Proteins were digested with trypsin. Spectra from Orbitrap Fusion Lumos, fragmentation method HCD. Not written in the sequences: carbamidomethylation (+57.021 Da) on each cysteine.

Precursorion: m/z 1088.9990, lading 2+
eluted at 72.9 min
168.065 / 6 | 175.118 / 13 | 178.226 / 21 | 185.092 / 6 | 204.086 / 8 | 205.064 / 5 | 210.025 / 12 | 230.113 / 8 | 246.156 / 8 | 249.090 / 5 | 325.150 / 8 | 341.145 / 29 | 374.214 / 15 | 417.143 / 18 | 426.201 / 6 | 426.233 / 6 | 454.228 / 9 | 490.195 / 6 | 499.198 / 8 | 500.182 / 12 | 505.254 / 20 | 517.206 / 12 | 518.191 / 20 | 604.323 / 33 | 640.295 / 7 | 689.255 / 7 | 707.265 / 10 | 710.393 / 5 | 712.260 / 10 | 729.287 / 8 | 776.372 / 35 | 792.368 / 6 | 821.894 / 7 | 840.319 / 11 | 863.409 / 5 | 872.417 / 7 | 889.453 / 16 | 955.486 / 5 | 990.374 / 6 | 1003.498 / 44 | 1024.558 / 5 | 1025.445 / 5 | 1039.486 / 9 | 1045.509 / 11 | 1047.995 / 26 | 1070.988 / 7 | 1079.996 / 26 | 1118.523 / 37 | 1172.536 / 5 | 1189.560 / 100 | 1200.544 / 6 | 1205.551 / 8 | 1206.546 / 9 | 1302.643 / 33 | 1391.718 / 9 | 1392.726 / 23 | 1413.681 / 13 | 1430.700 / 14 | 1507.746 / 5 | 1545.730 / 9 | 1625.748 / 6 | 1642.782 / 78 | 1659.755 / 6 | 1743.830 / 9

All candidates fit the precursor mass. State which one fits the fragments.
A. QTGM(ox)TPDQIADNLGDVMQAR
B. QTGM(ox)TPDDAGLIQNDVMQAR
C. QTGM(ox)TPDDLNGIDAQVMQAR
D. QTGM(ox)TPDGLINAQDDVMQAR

A fits best. b and y ions matched in the spectrum: 18 for A, 13 for B, 12 for C and 12 for D.

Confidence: 99%
Matched peaks: 175.12 = y1, 205.06 = GM(ox) internal, 230.11 = b2, 246.16 = y2, 249.09 = M(ox)T internal, 341.15 = PDQ internal, 374.21 = y3, 417.14 = b4-NH3, 454.23 = PDQI internal, 505.25 = y4, 517.21 = b5-H2O, 518.19 = b5-NH3, 604.32 = y5, 640.30 = PDQIAD internal, 729.29 = b7-H2O, 776.37 = y7, 821.89 = y15^2, 863.41 = y16-H2O^2, 872.42 = y16^2, 889.45 = y8, 1003.50 = y9, 1080.00 = precursor-H2O^2, 1118.52 = y10, 1172.54 = y11-NH3, 1189.56 = y11, 1302.64 = y12, 1413.68 = y13-NH3, 1430.70 = y13, 1545.73 = y14, 1625.75 = y15-NH3, 1642.78 = y15, 1743.83 = y16